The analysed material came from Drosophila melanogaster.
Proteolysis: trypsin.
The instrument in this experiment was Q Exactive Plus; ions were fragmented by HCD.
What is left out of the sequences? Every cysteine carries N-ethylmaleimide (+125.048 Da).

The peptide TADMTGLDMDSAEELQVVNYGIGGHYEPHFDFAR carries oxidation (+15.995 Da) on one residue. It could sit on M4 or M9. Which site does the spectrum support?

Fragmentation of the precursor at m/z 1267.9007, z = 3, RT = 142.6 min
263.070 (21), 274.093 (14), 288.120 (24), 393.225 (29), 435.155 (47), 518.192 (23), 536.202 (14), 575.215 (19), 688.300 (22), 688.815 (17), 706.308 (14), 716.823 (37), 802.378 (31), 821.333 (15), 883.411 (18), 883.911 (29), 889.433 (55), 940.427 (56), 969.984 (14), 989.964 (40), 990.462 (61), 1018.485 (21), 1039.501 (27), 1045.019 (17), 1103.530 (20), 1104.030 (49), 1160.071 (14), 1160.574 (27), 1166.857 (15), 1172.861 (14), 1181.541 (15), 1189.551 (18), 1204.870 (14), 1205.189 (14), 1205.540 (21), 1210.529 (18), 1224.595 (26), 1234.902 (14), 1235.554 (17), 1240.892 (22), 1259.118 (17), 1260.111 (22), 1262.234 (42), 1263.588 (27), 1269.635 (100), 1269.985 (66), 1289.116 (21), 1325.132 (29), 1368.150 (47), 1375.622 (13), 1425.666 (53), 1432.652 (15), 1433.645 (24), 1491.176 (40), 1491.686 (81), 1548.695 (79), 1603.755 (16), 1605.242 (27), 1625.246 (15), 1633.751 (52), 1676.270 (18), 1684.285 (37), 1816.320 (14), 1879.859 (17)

Result: site M4, TADM(+15.99)TGLDMDSAEELQVVNYGIGGHYEPHFDFAR. Checked against b(4) at 435.155, y(27)^2+ at 1548.695 and y(29)^2+ at 1633.751: M4 fits, no fit for M9.

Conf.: confident, 99%
Interpreted peaks: 263.070 is int(DM(+15.99)), 288.120 is b(3), 393.225 is y(3), 435.155 is b(4), 518.192 is b(5)-H2O, 536.202 is b(5), 575.215 is b(6)-H2O, 706.308 is b(7), 716.823 is y(12)^2+, 821.333 is b(8), 883.411 is y(15)^2+, 883.911 is y(15)^2+ isotope, 889.433 is y(7), 940.427 is y(16)^2+, 989.964 is y(17)^2+, 990.462 is y(17)^2+ isotope, 1018.485 is y(8), 1039.501 is y(18)^2+, 1103.530 is y(19)^2+, 1104.030 is y(19)^2+ isotope, 1160.071 is y(20)^2+, 1160.574 is y(20)^2+ isotope, 1181.541 is y(9), 1224.595 is y(21)^2+, 1262.234 is prec-NH3^3+, 1289.116 is y(22)^2+, 1368.150 is y(24)^2+, 1375.622 is y(11), 1425.666 is y(25)^2+, 1432.652 is y(12), 1433.645 is y(12) isotope, 1491.176 is y(26)^2+, 1491.686 is y(26)^2+ isotope, 1548.695 is y(27)^2+, 1605.242 is y(28)^2+, 1625.246 is y(29)-NH3^2+, 1633.751 is y(29)^2+, 1684.285 is y(30)^2+, 1879.859 is y(16)